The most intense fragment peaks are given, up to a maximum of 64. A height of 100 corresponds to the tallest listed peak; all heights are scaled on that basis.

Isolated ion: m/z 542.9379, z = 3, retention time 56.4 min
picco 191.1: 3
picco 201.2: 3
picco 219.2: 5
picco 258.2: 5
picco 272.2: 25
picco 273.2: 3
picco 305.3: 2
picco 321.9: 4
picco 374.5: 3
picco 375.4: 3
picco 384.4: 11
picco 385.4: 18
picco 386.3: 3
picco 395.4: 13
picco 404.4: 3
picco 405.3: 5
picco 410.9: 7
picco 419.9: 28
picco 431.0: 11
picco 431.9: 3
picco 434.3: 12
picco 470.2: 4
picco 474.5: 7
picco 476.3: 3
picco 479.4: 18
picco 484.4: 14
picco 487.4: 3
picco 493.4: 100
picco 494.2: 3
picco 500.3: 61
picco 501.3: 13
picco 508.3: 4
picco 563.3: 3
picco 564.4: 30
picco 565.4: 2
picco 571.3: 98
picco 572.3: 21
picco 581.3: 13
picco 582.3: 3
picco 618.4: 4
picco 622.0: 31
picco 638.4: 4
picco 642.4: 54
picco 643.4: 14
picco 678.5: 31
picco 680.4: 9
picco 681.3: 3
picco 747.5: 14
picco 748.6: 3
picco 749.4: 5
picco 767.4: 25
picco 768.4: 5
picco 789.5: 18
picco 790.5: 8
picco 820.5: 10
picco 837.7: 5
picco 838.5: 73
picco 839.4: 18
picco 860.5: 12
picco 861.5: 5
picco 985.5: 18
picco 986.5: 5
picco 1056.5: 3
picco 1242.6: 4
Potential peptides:
#1 [iTRAQ8plex]-EM[Oxidation]GEAFAADIPR - very high
Modifications: an iTRAQ 8-plex tag on the N-terminus and oxidation on M2; Formula: C63[13C]7H111N18[15N]O23S; Monoisotopic mass: 1625.8026 Da; Precursor mass error: -6.6 ppm; Cleavages seen: 10 of 11; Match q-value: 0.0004; Source protein: AP-2 complex subunit alpha (Ap2a1, A0A8I6A4J2); Neutral mass: 1625.792 Da; Order not fixed by the main ion series: P11-R12
Annotation: y2 +PR 272.2 | y3 +I 385.4 | y4 +D 500.3 | y5 +A 571.3 | y6 +A 642.4 | y6++ 321.9 | y7 +F 789.5 | y7++ 395.4 | y8 +A 860.5 | y8++ 431.0 | b1 +[iTRAQ8plex]-E 434.3 | b2 +M[Oxidation] 581.3 | b3 +G 638.4 | b4 +E 767.4 | b4++ 384.4 | b5 +A 838.5 | b5++ 419.9 | b6 +F 985.5 | b6++ 493.4 | b7 +A 1056.5 | b8++ +A 564.4 | b9 +D 1242.6 | b9++ 622.0 | b10++ +I 678.5 | b2-H2O 563.3 | b4-H2O 749.4 | b5-H2O 820.5 | b6-H2O++ 484.4 | y4 isotope 501.3 | y5 isotope 572.3 | b2 isotope 582.3 | y6 isotope 643.4 | b4 isotope 768.4 | y7 isotope 790.5 | b5 isotope 839.4 | y8 isotope 861.5 | b6 isotope 986.5

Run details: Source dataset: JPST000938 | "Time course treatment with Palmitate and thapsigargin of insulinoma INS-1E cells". Organism of origin: Rattus rattus. Sample conditions: material: INS-1E insulinoma cells; strain: INS-1E. Enzyme used for proteolysis: trypsin. Spectra were recorded on LTQ Orbitrap Velos using CID fragmentation. The fragment scans are low resolution (about ±0.5 m/z).